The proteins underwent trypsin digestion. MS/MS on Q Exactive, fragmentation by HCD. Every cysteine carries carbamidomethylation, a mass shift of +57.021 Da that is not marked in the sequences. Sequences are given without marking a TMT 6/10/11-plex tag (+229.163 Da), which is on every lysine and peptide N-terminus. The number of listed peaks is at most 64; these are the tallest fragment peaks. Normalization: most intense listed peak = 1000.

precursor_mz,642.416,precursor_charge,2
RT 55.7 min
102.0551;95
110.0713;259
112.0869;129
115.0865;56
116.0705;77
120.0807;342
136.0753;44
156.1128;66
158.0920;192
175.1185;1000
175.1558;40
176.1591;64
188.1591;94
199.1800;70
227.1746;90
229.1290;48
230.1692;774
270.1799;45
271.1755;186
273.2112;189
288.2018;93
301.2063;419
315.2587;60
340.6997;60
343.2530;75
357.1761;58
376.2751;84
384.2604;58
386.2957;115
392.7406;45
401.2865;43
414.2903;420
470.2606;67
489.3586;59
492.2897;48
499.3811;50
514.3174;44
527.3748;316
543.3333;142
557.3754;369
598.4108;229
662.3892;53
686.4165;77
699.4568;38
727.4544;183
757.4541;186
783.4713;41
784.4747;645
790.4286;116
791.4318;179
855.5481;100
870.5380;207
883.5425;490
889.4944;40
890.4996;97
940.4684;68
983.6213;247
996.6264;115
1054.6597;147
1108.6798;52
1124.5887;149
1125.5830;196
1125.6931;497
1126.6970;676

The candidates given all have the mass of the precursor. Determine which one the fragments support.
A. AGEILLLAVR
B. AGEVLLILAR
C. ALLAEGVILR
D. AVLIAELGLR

Option: C; peptide: ALLAEGVILR. The number of matched b and y ions is 3 for A, 3 for B, 16 for C and 5 for D.

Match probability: 99%
Interpreted peaks: y1 175.1185; cleaved tag 230.1692; b6 784.4747; b7 883.5425; b2 414.2903; b1 301.2063; y5 557.3754; b3 527.3748; y9 983.6213; b4 598.4108; y8 870.5380; y1-NH3 158.0920; a1 273.2112; y7 757.4541; y2-NH3 271.1755; b5 727.4544; immonium R-NH3 112.0869; a2 386.2957; b8 996.6264; a7 855.5481; immonium E 102.0551; y2 288.2018; LL internal 227.1746; y6 686.4165; LL-CO internal 199.1800; y3-NH3 384.2604; AEGV internal 357.1761; a3 499.3811; GVI internal 270.1799; y3 401.2865; a5 699.4568